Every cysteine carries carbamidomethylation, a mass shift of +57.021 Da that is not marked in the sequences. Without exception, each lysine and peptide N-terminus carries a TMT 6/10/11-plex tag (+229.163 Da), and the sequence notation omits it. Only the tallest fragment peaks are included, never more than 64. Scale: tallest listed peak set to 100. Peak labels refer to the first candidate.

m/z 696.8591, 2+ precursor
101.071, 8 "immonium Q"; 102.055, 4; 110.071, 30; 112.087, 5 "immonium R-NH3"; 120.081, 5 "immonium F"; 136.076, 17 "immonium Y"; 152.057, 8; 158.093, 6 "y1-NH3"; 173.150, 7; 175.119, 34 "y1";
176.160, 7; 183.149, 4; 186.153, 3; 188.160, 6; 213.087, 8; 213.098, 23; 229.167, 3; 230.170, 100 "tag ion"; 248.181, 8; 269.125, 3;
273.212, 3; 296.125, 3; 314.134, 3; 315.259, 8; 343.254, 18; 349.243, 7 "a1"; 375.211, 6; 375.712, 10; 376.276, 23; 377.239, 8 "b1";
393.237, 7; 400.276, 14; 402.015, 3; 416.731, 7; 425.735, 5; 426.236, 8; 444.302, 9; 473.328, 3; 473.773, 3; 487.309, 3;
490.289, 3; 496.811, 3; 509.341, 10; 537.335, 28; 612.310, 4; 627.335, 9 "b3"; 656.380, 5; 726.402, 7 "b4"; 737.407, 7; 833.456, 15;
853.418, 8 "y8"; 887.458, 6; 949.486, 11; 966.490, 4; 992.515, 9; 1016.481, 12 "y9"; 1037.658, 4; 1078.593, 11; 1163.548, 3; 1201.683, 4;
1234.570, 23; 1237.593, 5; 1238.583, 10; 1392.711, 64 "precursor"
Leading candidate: FYSVYGSGQR
ID confidence: high
Runners-up: none close
Mods: only the fixed ones | Chemical formula: C61[13C]4H94N15[15N]O18 | Matched intensity: 41% | Bond coverage: 5 of 9 | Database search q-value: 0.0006 | Species: Homo sapiens | Precursor neutral mass: 1391.704 Da | Residues the ladder does not order: Y5-Q9

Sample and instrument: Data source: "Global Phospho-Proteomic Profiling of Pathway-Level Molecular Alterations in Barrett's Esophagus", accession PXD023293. Organism(s): Homo sapiens. Recorded for this sample: material: esophageal biopsy; multiplexed: Barrett's esophagus, paired adjacent normal and non-Barrett's control biopsies. Digestion was done with trypsin. The instrument used was Q Exactive HF-X. Charge deconvolution was applied to those fragments whose charge was readable.